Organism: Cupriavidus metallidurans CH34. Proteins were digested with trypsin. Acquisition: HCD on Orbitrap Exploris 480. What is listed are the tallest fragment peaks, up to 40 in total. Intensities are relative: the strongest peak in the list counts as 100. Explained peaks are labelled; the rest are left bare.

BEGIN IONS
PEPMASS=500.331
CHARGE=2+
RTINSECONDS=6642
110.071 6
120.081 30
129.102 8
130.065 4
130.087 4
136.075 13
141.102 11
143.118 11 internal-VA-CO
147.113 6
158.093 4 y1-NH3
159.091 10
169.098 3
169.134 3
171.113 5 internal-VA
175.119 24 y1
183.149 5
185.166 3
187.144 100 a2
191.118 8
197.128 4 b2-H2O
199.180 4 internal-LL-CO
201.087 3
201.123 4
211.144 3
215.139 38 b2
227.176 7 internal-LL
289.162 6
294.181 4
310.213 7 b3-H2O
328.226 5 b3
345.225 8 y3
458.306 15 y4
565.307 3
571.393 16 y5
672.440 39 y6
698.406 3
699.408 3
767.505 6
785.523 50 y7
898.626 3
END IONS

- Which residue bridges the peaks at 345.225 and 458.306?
  Here the gap is 113.081, a match for leucine or isoleucine (L/I) with its residue mass of 113.084.

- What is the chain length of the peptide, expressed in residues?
  Residues: 9.

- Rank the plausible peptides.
  TLLTLIVAR
Conf.: 0.99

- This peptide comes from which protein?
  Dihydrofolate reductase (folA, Q1LK80), residues 2 to 10.

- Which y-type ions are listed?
  y1, y3, y4, y5, y6 and y7.

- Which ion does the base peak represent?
  m/z 187.144 is labelled a2, which refers to the first 2 residues (TL), charge 1+, minus CO.